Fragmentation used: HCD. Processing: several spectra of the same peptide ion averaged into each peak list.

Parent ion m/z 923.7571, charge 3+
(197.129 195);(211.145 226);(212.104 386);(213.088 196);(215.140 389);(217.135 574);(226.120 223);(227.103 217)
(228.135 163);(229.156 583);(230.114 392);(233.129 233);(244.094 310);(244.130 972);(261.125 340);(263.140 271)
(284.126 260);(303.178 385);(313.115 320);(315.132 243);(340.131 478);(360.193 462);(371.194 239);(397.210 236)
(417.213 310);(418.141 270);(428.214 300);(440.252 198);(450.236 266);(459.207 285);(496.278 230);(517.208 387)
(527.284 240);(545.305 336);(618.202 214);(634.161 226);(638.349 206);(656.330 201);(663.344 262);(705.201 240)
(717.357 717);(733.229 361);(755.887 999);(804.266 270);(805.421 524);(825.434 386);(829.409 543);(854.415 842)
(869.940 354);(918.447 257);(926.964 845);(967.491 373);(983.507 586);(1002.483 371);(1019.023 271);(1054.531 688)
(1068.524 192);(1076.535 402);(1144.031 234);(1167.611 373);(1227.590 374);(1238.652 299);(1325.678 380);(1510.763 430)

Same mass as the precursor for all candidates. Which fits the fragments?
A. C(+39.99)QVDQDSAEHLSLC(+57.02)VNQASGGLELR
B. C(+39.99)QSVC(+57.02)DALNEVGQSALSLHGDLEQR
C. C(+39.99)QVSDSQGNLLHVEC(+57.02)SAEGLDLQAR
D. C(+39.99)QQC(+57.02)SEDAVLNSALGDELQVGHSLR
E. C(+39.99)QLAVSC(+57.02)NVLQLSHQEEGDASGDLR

Option B: C(+39.99)QSVC(+57.02)DALNEVGQSALSLHGDLEQR.

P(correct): 99%
Peak labels: 303.178 y2 | 545.305 y4 | 717.357 y6 | 854.415 y7 | 967.491 y8 | 1054.531 y9 | 1167.611 y10 | 1238.652 y11 | 1325.678 y12 | 663.344 y12++ | 1510.763 y14 | 755.887 y14++ | 805.421 y15++ | 869.940 y16++ | 926.964 y17++ | 983.507 y18++ | 1019.023 y19++ | 1076.535 y20++ | 618.202 b5 | 733.229 b6 | 804.266 b7 | 918.447 y17-NH3++ | 228.135 int. LN | 244.094 int. NE | 371.194 int. LEQ | 428.214 int. ALNE